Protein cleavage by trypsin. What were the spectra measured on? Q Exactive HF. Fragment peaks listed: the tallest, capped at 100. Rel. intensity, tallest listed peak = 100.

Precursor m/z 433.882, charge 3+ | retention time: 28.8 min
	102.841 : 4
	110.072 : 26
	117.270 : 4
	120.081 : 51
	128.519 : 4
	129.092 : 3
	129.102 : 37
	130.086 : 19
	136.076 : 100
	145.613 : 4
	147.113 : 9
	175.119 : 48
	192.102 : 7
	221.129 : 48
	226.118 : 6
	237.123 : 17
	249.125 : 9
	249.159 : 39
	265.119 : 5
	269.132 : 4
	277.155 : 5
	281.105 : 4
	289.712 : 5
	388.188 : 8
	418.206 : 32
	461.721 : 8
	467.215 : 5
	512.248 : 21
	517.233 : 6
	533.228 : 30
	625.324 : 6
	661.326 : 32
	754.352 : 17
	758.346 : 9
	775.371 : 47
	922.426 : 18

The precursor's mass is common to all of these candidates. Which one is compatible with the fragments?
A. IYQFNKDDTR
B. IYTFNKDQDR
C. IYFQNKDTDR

Option B.

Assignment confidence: firm, 99%
Peak identities:
mz,ion
120.081,F immonium
136.076,Y immonium
175.119,y1
221.129,int. TF-CO
237.123,int. YT-CO
249.125,int. TF
249.159,a2
265.119,int. YT
277.155,b2
388.188,y6 2+
418.206,y3
461.721,y7 2+
512.248,y8 2+
533.228,y4
661.326,y5
758.346,y6-NH3
775.371,y6
922.426,y7